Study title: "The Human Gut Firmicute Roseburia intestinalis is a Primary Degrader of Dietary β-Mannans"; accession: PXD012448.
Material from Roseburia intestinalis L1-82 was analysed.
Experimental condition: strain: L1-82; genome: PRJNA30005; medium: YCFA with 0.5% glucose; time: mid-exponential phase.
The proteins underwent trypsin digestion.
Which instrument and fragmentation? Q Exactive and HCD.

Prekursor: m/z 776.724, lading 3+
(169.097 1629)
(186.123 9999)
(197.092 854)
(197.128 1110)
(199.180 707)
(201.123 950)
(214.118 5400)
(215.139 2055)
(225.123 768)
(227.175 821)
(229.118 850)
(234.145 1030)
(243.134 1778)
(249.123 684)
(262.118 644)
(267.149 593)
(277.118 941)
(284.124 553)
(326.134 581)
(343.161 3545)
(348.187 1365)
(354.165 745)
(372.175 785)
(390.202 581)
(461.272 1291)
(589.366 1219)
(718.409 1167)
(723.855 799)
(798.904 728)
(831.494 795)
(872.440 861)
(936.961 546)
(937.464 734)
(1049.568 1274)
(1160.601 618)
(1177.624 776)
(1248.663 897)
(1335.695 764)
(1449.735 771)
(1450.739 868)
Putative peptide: NVEIEFFNSAQSMIEKLNSK
How sure: confident
Molecular formula: C102H162N26O34S
Intensity explained: 88%
Cleavages seen: 16 of 19
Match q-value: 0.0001
Protein: Putative TIGR00725 family protein (RIL182_02584, C7GHK3)
Protein's organism: Roseburia intestinalis
Order not shown by the fragments: N1-V2, S12-M13, S19-K20
Assigned peaks: 234.145 y2 | 348.187 y3 | 461.272 y4 | 589.366 y5 | 718.409 y6 | 831.494 y7 | 1049.568 y9 | 1177.624 y10 | 1248.663 y11 | 1335.695 y12 | 1449.735 y13 | 798.904 y14(2+) | 872.440 y15(2+) | 936.961 y16(2+) | 214.118 b2 | 343.161 b3 | 1160.601 y10-NH3 | 197.092 b2-NH3 | 326.134 b3-NH3 | 186.123 a2 | 201.123 VE-CO internal | 215.139 EI-CO internal | 225.123 EI-H2O internal | 229.118 VE internal | 243.134 EI internal | 249.123 EF-CO internal | 262.118 FN internal | 277.118 EF internal | 354.165 EIE-H2O internal | 372.175 EIE internal | 390.202 IEF internal | 937.464 y16(2+) 13C | 1450.739 y13 13C